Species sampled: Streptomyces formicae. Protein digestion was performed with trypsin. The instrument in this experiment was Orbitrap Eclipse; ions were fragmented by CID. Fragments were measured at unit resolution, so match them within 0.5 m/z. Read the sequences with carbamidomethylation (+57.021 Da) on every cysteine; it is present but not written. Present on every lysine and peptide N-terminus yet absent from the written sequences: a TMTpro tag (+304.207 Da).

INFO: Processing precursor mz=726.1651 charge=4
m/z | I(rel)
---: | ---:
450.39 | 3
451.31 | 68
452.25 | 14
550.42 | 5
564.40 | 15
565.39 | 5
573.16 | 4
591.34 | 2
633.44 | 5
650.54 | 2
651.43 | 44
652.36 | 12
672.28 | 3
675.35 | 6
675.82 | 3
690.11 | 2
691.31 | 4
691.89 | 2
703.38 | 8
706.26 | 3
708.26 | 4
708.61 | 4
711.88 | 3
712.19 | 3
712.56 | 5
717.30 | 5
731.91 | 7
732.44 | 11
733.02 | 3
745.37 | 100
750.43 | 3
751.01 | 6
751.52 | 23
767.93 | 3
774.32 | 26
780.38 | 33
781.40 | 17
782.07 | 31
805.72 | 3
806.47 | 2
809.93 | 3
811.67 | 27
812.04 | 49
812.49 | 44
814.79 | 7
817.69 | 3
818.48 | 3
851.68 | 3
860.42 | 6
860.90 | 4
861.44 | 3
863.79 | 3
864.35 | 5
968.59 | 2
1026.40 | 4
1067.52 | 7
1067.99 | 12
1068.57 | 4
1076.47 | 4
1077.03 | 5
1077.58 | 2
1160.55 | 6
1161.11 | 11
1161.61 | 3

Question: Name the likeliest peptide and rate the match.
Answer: IVADVPVHDVIVGTTDDTVSLK 0.99

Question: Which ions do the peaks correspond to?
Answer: y1 = 451.31 | y1 isotope = 452.25 | y2 = 564.40 | y2 isotope = 565.39 | y3 = 651.43 | y3 isotope = 652.36 | b4 = 703.38 | b11++ = 731.91 | y4 = 750.43 | b13++ = 809.93 | b18-H2O++ or b18-NH3++ = 1067.99 | b20-H2O++ or b20-NH3++ = 1161.11